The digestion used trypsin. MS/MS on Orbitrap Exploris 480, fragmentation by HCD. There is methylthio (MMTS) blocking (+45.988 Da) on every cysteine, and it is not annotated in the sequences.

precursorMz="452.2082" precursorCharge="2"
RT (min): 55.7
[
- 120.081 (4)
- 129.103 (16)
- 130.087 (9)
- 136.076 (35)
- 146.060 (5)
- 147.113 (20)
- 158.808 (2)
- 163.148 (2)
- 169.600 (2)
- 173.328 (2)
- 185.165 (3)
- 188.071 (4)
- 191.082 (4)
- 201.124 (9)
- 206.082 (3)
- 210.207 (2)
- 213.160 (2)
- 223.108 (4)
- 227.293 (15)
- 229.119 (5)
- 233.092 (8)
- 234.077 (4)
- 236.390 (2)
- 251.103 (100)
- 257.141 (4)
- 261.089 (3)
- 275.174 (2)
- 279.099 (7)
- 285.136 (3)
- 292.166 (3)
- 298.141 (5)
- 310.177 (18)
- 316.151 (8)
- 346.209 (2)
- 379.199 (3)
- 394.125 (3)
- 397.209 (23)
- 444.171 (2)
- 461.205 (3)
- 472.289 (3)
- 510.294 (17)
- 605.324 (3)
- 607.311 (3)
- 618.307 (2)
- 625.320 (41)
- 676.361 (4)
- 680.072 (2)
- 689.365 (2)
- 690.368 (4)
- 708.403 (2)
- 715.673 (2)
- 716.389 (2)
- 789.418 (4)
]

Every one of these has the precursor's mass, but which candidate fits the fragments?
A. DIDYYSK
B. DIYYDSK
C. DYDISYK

C; DYDISYK. b and y ion matches: 3 for A, 2 for B and 7 for C.

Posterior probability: 99%
What each peak is: 129.103 is y(1)-18 | 130.087 is y(1)-17 | 136.076 is imm. Y | 147.113 is y(1) | 201.124 is internal IS | 229.119 is internal DI | 251.103 is a(2) | 261.089 is b(2)-18 | 279.099 is b(2) | 292.166 is y(2)-18 | 298.141 is internal DIS-18 | 310.177 is y(2) | 316.151 is internal DIS | 379.199 is y(3)-18 | 394.125 is b(3) | 397.209 is y(3) | 510.294 is y(4) | 607.311 is y(5)-18 | 625.320 is y(5)